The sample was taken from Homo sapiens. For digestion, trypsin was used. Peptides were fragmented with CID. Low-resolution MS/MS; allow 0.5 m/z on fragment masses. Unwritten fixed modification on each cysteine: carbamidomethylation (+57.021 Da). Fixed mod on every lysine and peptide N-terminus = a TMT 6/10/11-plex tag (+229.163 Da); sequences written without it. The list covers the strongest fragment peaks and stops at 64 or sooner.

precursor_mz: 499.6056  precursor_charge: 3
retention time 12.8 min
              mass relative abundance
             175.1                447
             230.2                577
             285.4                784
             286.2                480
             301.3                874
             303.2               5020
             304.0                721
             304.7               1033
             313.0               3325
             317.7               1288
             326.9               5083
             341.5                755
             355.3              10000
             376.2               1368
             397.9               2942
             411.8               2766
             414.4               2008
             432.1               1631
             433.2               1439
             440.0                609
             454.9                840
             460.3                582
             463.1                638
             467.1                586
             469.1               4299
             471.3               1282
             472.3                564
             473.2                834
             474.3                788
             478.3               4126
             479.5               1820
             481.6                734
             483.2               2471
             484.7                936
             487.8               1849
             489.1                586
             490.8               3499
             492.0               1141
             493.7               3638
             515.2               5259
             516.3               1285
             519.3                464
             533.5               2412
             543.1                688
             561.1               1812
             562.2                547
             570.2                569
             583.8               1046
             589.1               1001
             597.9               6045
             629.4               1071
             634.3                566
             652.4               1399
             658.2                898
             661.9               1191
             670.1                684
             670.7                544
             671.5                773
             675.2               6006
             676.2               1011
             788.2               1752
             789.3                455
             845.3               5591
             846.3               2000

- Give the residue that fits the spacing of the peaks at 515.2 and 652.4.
  Gap 137.2: histidine (H), residue mass 137.1.

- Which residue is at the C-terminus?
  Arginine (R).

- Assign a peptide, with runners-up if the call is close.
  - ALTHGLNEEQR (0.99)

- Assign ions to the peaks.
  y1	175.1
b1	301.3
y2	303.2
b4(2+)	326.9
b5(2+)	355.3
b6(2+)	411.8
y3	432.1
b7(2+)	469.1
p-H2O(3+)	493.7
b3	515.2
b3 M+1	516.3
y4-H2O	543.1
y4	561.1
y4 M+1	562.2
b9(2+)	597.9
b4-H2O	634.3
b4	652.4
y5-NH3	658.2
b10(2+)	661.9
y5	675.2
y5 M+1	676.2
y6	788.2
y6 M+1	789.3
y7	845.3
y7 M+1	846.3